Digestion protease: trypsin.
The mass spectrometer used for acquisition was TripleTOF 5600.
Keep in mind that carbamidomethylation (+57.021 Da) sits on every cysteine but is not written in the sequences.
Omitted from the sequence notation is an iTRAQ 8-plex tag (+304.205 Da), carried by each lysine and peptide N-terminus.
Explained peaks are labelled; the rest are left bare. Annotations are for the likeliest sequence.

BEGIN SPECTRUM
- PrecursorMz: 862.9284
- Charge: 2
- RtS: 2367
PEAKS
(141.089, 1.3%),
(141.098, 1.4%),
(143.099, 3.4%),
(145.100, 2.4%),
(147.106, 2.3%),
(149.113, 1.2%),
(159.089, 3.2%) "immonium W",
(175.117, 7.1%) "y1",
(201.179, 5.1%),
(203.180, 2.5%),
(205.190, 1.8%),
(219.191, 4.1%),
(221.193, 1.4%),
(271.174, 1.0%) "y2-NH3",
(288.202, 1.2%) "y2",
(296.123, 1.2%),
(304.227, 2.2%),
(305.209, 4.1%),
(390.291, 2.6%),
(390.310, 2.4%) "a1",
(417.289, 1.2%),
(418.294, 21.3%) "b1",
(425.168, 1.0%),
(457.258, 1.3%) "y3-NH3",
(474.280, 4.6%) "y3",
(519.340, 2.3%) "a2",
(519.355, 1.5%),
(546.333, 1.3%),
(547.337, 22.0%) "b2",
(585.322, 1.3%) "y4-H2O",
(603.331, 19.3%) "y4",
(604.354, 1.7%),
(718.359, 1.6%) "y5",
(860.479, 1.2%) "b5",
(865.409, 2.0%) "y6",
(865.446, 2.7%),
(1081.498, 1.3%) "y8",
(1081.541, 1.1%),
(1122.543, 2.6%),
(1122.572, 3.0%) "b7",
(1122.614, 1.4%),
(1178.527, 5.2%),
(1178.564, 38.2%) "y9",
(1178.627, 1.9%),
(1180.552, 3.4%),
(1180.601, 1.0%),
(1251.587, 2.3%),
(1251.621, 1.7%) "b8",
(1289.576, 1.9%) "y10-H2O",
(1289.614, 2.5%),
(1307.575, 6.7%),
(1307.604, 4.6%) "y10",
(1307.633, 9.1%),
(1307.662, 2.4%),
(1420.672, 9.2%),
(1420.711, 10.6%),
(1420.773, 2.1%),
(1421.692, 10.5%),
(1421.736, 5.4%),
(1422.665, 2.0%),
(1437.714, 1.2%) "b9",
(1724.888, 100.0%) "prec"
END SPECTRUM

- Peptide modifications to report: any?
  No, none.

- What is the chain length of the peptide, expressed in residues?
  11 amino acid residues.

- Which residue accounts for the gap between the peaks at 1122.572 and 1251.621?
  A residue mass of 129.043, that of glutamate (E), matches the observed gap of 129.049.

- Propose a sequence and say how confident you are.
  LEPSEFDEWIR
ID confidence: 0.99
Not ruled out: none close